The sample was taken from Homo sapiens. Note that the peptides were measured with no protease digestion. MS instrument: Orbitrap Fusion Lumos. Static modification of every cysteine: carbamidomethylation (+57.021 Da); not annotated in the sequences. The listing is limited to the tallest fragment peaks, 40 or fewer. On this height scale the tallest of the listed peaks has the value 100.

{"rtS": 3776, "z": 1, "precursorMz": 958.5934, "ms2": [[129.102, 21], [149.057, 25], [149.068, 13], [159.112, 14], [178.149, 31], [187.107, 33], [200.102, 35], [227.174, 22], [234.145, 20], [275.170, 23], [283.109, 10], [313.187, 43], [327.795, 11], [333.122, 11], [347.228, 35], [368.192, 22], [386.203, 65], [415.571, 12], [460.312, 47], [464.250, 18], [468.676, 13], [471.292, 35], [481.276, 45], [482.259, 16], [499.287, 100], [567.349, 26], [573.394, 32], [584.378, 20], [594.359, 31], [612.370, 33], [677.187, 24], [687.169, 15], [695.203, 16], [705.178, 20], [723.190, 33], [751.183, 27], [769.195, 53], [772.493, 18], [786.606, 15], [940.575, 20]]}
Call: SVAQLLLSK
Conf.: very strong
Mods: none | Formula: C43H79N11O13 | Monoisotopic mass: 957.5859 Da | Precursor mass error: +0.3 ppm | Bonds covered: 5 of 8 | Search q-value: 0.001 | Taxon: Homo sapiens | Order not shown by the fragments: S1-V2, A3-Q4, S8-K9
Peak identities: 499.287 = b5 | 386.203 = b4 | 460.312 = y4 | 481.276 = b5-H2O | 313.187 = AQL internal | 200.102 = AQ internal | 471.292 = a5 | 347.228 = y3 | 187.107 = b2 | 612.370 = b6 | 573.394 = y5 | 594.359 = b6-H2O | 227.174 = LL internal | 368.192 = b4-H2O | 129.102 = y1-H2O | 234.145 = y2 | 584.378 = a6 | 940.575 = prec-H2O | 772.493 = y7 | 482.259 = b5-NH3 | 159.112 = a2